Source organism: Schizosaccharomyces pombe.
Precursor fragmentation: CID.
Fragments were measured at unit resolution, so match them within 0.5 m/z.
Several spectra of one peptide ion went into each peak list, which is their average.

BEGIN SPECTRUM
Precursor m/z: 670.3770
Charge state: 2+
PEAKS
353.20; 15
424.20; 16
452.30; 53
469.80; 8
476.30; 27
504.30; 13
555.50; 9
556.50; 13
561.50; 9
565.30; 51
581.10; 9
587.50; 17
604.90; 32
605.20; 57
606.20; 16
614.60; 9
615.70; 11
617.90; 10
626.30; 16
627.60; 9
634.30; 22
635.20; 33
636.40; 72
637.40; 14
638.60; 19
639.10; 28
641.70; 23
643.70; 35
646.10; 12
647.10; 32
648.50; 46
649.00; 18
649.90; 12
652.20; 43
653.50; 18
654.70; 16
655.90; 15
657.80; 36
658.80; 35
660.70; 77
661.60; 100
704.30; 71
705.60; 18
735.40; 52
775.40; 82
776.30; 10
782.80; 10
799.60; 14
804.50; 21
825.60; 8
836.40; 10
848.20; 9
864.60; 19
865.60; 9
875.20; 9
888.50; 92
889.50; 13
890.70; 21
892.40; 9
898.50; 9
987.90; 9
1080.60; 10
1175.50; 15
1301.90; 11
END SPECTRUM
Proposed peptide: Q(pyro)GIAVLAVEDTLK
Conf.: high, 99%
Runners-up: none
Modifications: cyclisation to pyroglutamate on Q1
Matched intensity: 48%
Bonds covered: 7 of 12
Protein: Probable vacuolar protein sorting-associated protein 16 homolog (vps16, Q9UT38)
Protein's organism: Schizosaccharomyces pombe
Residues whose order the peaks leave open: Q1-A4, D10-T11, L12-K13
Assignments: 353.20 b4, 424.20 a5, 452.30 b5, 476.30 y4, 565.30 b6, 605.20 y5, 606.20 y5 13C, 636.40 b7, 637.40 b7 13C, 661.60 parent-H2O^2, 704.30 y6, 735.40 b8, 775.40 y7, 776.30 y7 13C, 864.60 b9, 865.60 b9 13C, 888.50 y8, 889.50 y8 13C, 1080.60 b11, 1175.50 b12-H2O